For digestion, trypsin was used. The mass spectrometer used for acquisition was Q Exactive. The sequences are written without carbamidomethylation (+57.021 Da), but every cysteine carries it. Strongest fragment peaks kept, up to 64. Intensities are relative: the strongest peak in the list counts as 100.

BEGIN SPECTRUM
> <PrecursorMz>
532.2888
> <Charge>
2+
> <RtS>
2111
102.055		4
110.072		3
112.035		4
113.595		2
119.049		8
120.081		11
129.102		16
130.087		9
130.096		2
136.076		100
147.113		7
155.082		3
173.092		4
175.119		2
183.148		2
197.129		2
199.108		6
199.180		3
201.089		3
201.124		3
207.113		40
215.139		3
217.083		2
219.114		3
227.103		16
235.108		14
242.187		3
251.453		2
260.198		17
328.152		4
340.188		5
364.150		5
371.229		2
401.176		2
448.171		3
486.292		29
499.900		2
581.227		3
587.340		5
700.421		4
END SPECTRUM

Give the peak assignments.
147.11  y1 +K
260.20  y2 +I
486.29  y4 +PE
587.34  y5 +T
700.42  y6 +I
235.11  b2 +YA
364.15  b3 +E
129.10  y1-H2O
130.09  y1-NH3
242.19  y2-H2O
371.23  y3-H2O
207.11  a2
173.09  internal AE-CO
197.13  internal IT-H2O
199.11  internal TP
201.09  internal AE
215.14  internal IT
227.10  internal PE
328.15  internal TPE
340.19  internal PEI
102.06  E immonium
136.08  Y immonium

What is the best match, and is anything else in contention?
YAEITPEIK (prob. 0.99)

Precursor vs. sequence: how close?
Theoretical m/z 532.2871; mass error +3.1 ppm.

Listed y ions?
y1, y2, y4, y5 and y6.

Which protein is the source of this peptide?
DNA polymerase III subunit alpha (dnaE, S5ZTB4, Treponema pedis), residues 313 to 321.